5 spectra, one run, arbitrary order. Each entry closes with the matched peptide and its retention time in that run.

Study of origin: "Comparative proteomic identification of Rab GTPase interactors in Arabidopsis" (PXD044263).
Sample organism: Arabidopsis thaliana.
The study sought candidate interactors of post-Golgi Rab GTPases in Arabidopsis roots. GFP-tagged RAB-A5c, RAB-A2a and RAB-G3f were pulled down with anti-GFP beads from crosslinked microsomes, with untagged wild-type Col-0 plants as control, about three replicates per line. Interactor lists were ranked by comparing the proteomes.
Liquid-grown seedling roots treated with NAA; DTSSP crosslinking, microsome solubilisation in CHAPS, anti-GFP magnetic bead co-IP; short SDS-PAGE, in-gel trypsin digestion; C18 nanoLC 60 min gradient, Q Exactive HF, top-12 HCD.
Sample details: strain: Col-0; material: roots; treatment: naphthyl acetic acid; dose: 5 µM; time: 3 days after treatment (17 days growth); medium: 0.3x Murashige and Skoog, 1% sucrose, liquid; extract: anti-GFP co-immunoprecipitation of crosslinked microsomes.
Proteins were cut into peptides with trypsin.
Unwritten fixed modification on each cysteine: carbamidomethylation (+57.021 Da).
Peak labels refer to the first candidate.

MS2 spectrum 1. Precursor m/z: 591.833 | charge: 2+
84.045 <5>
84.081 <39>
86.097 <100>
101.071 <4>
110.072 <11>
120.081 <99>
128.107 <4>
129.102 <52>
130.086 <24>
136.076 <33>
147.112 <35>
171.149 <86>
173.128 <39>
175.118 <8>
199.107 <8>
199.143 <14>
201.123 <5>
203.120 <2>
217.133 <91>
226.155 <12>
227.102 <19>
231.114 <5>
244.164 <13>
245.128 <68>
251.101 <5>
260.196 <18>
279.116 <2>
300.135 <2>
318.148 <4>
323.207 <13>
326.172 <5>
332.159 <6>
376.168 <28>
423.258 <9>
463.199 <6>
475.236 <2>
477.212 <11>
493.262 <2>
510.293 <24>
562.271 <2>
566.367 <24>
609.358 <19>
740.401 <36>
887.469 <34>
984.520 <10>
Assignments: 147.11 (y1) | 260.20 (y2) | 423.26 (y3) | 510.29 (y4) | 609.36 (y5) | 740.40 (y6) | 887.47 (y7) | 984.52 (y8) | 199.14 (b2) | 129.10 (y1-H2O) | 130.09 (y1-NH3) | 493.26 (y4-NH3) | 171.15 (a2) | 203.12 (MV-CO internal) | 217.13 (PF-CO internal) | 231.11 (MV internal) | 245.13 (PF internal) | 251.10 (SY internal) | 279.12 (FM internal) | 300.14 (MVS-H2O internal) | 318.15 (MVS internal) | 376.17 (PFM internal) | 475.24 (VPFM internal) | 562.27 (PFMVS internal) | 84.08 (immonium K-NH3) | 86.10 (immonium L/I) | 120.08 (immonium F) | 136.08 (immonium Y)
Match: VVPFMVSYIK (99%)
Eluted at 71.6 min

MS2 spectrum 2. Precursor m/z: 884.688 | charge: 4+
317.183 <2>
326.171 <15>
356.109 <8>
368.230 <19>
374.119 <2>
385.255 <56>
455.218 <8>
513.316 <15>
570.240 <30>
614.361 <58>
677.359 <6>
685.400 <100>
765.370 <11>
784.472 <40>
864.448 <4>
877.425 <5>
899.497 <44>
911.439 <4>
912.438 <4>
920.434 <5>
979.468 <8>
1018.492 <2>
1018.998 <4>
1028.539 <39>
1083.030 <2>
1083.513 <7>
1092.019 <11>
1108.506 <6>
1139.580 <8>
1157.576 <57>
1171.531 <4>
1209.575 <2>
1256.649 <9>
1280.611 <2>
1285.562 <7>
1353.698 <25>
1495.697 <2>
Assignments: 385.26 (y3) | 513.32 (y4) | 614.36 (y5) | 685.40 (y6) | 784.47 (y7) | 899.50 (y8) | 1028.54 (y9) | 1157.58 (y10) | 1256.65 (y11) | 1353.70 (y12) | 677.36 (y12++) | 317.18 (b3) | 765.37 (b7) | 864.45 (b8) | 979.47 (b9) | 1108.51 (b10) | 1209.58 (b11) | 1280.61 (b12) | 1495.70 (b14) | 920.43 (b17++) | 1092.02 (b20++) | 1083.51 (b30+++) | 368.23 (y3-NH3) | 1139.58 (y10-H2O) | 911.44 (b17-H2O++) | 1018.49 (b19-H2O++) | 1019.00 (b19-NH3++) | 1083.03 (b20-H2O++) | 326.17 (EPV internal) | 356.11 (EED-H2O internal) | 374.12 (EED internal) | 570.24 (PVEED internal)
Match: TSKPYSTVDETATNKESITEPVEEDVATQPIR (99%)
Eluted at 54.2 min

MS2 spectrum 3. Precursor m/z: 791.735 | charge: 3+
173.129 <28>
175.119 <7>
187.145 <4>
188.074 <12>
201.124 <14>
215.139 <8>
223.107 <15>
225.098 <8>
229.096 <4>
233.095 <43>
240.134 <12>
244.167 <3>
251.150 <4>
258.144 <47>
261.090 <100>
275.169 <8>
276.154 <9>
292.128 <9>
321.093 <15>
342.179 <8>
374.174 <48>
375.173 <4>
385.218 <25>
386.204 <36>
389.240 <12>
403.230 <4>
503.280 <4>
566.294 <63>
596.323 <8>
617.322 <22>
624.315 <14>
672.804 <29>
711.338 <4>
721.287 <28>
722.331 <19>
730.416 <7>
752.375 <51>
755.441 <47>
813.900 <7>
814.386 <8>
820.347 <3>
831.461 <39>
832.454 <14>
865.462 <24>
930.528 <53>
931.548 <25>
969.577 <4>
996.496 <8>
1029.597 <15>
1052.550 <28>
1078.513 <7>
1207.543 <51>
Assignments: 276.15 (y2) | 389.24 (y3) | 503.28 (y4) | 617.32 (y5) | 730.42 (y6) | 831.46 (y7) | 930.53 (y8) | 1029.60 (y9) | 261.09 (b2) | 374.17 (b3) | 624.32 (b5) | 711.34 (b6) | 1078.51 (b9) | 1207.54 (b10) | 672.80 (b11++) | 722.33 (b12++) | 258.14 (y2-H2O) | 233.10 (a2) | 596.32 (a5) | 173.13 (VT-CO internal) | 187.15 (TL-CO internal) | 201.12 (VT internal) | 215.14 (TL internal) | 225.10 (HS internal) | 251.15 (LH internal) | 342.18 (LNN internal)
Match: MELLHSYGFEHVVTLNNLEK (99%)
Eluted at 69.6 min

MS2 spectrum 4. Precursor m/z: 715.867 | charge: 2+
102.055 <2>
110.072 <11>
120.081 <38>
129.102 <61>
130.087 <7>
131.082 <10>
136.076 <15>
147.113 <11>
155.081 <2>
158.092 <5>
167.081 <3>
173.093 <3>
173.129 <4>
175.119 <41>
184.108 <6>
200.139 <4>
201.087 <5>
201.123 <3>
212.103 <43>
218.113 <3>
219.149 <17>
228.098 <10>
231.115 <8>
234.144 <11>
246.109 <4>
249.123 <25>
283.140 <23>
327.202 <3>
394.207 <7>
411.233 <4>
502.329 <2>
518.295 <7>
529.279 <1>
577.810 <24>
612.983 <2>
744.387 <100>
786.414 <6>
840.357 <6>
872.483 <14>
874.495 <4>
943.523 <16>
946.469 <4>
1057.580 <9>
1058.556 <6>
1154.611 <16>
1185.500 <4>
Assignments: 175.12 (y1) | 518.30 (y4) | 744.39 (y6) | 872.48 (y7) | 943.52 (y8) | 1057.58 (y9) | 529.28 (y9++) | 1154.61 (y10) | 577.81 (y10++) | 158.09 (y1-NH3) | 102.06 (a1) | 249.12 (a2) | 184.11 (PN-CO internal) | 200.14 (AK internal) | 212.10 (PN internal) | 283.14 (PNA internal) | 411.23 (PNAK internal) | 120.08 (immonium F)
Match: EFPNAKPETLER (99%)
Eluted at 39.5 min

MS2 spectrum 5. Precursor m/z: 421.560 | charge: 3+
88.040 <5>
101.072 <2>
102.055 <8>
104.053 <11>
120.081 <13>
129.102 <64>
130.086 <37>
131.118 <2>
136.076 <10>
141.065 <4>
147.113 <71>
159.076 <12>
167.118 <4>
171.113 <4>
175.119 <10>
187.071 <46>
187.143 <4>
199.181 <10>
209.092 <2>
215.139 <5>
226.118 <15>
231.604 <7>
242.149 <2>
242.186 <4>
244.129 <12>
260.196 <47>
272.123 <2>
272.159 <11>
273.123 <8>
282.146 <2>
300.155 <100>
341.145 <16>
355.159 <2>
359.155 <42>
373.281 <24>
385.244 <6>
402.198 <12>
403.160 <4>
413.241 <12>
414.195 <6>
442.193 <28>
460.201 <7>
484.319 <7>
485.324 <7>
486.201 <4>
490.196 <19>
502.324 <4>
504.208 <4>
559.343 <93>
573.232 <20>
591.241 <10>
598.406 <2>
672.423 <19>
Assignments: 147.11 (y1) | 260.20 (y2) | 373.28 (y3) | 187.14 (y3++) | 502.32 (y4) | 559.34 (y5) | 672.42 (y6) | 244.13 (b2) | 359.16 (b3) | 490.20 (b4) | 591.24 (b5) | 129.10 (y1-H2O) | 130.09 (y1-NH3) | 242.19 (y2-H2O) | 226.12 (b2-H2O) | 341.15 (b3-H2O) | 573.23 (b5-H2O) | 88.04 (a1) | 159.08 (GE-CO internal) | 171.11 (LG internal) | 187.07 (GE internal) | 215.14 (TL internal) | 272.16 (TLG internal) | 282.15 (LGE-H2O internal) | 300.16 (LGE internal) | 413.24 (LGEL internal) | 102.06 (immonium E) | 104.05 (immonium M)
Match: DKDMTLGELLK (99%)
Eluted at 60.0 min